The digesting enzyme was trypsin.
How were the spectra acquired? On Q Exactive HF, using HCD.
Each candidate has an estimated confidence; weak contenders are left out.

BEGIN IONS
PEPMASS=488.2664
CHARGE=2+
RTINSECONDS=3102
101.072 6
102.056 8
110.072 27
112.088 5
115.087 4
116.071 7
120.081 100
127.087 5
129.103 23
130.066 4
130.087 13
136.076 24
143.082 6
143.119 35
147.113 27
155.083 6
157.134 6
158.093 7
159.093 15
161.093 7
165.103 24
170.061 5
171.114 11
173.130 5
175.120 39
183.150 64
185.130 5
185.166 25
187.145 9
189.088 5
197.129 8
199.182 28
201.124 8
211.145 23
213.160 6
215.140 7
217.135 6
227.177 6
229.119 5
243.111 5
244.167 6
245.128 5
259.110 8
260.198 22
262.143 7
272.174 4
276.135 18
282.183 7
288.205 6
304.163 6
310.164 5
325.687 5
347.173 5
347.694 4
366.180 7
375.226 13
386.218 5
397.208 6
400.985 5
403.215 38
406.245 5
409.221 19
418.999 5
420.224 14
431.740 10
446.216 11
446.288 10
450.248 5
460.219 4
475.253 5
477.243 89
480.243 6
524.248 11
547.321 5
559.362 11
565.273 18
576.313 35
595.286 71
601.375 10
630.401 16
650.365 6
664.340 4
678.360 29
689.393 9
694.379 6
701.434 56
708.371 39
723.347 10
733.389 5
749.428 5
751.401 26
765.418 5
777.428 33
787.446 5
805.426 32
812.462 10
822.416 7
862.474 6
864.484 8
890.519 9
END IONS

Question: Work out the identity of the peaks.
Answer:
y1 +R: 175.120
y3 +SF: 409.221
y4 +D: 524.248
y5 +A: 595.286
y6 +L: 708.371
y7 +P: 805.426
y7++: 403.215
b2 +AV: 171.114
y1-NH3: 158.093
a2: 143.119
internal PLA: 282.183
internal PLAD: 397.208
imm. R-NH3: 112.088
imm. F: 120.081

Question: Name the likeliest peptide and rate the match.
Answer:
* AVPLADSFR: firm